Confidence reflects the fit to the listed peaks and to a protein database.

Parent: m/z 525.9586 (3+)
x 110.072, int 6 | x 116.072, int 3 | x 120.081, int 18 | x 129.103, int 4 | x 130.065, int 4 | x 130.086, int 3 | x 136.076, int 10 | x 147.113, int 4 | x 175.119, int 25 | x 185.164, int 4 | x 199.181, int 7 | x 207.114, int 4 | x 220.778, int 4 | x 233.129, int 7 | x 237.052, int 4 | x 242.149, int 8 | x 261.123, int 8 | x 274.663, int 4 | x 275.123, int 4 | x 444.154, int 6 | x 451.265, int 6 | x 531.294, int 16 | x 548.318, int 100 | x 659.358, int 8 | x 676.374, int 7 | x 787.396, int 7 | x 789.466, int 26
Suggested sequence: LLC[Carbamidomethyl]DSVVLQPYLR
Reliability: 90%
Modified residues: carbamidomethylation on C3
Calculated monoisotopic mass: 1574.8490 Da
Cleavages seen: 5 of 12
Precursor neutral mass: 1574.854 Da
Residues whose order the peaks leave open: L1-V7, Y11-L12
Peak annotations: [(548.318, "y4+"), (789.466, "y6+"), (175.119, "y1+"), (531.294, "y4-NH3+"), (136.076, "Imm-Y"), (242.149, "LQ internal"), (659.358, "y5-NH3+"), (261.123, "PY internal"), (676.374, "y5+"), (199.181, "a2+"), (787.396, "b7+"), (233.129, "PY-CO internal"), (451.265, "y3+"), (274.663, "y4++")]

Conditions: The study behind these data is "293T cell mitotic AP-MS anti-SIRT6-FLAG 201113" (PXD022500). The sample originates from Homo sapiens. Paclitaxel-arrested 293T cells lysed, anti-FLAG immunoprecipitation, SDS-PAGE, in-gel tryptic digestion; nano-LC C18 120 min gradient, Q Exactive HF-X DDA, ion trap CID MS/MS; Sequest HT/Proteome Discoverer and SAINT scoring. Recorded for this sample: strain: HEK293T; material: cells; treatment: paclitaxel (mitotic arrest); time: mitosis; medium: DMEM with 10% fetal bovine serum; extract: anti-FLAG immunoprecipitation, in-gel digest. Digestion enzyme: trypsin. Fragmentation was carried out by HCD.